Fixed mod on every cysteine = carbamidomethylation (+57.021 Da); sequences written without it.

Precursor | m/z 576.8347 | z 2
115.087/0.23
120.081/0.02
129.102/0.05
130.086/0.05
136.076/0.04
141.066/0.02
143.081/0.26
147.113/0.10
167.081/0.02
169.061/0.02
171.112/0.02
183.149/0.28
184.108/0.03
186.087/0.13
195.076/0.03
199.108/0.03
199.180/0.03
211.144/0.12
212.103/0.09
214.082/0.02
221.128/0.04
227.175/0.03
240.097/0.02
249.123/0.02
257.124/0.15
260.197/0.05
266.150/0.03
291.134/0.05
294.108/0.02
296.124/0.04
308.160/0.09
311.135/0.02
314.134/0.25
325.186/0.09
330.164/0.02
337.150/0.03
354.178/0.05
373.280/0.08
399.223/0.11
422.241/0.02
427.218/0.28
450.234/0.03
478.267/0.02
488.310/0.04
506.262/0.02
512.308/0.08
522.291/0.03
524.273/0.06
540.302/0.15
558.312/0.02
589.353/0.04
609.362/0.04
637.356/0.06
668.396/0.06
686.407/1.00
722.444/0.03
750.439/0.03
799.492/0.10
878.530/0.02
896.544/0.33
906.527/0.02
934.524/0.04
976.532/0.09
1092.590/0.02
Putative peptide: AANPLPTDLLK
ID confidence: firm
Modifications: none
Formula: C52H89N13O16
Calculated monoisotopic mass: 1151.6550 Da
Mass error: -0.2 ppm
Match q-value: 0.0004
Source protein: deoxyribose-phosphate aldolase (SFRICE_032276, A0A2H1V8V4)
Location: 73-83
Taxon: Spodoptera frugiperda
Precursor neutral mass: 1151.655 Da
Stretches of unproven order: none
Annotation: 147.113 is y1+ +K | 260.197 is y2+ +L | 373.280 is y3+ +L | 488.310 is y4+ +D | 589.353 is y5+ +T | 686.407 is y6+ +P | 799.492 is y7+ +L | 896.544 is y8+ +P | 143.081 is b2+ +AA | 257.124 is b3+ +N | 354.178 is b4+ +P | 129.102 is y1-H2O+ | 130.086 is y1-NH3+ | 668.396 is y6-H2O+ | 878.530 is y8-H2O+ | 240.097 is b3-NH3+ | 337.150 is b4-NH3+ | 450.234 is b5-NH3+ | 115.087 is a2+ | 171.112 is int PT-CO | 183.149 is int PL-CO | 184.108 is int NP-CO | 186.087 is int AN | 199.108 is int PT | 199.180 is int LL-CO | 211.144 is int PL | 212.103 is int NP | 227.175 is int LL | 296.124 is int PTD-H2O | 314.134 is int PTD | 325.186 is int NPL | 330.164 is int TDL | 422.241 is int NPLP | 427.218 is int LPTD | 524.273 is int PLPTD | 540.302 is int PTDLL | 637.356 is int PLPTDL

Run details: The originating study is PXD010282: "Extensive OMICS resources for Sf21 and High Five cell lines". Organisms in this study: Spodoptera frugiperda and Trichoplusia ni. Proteins were subjected to digestion with trypsin. Fragment m/z values are singly charged equivalents where a charge could be assigned, and as recorded otherwise.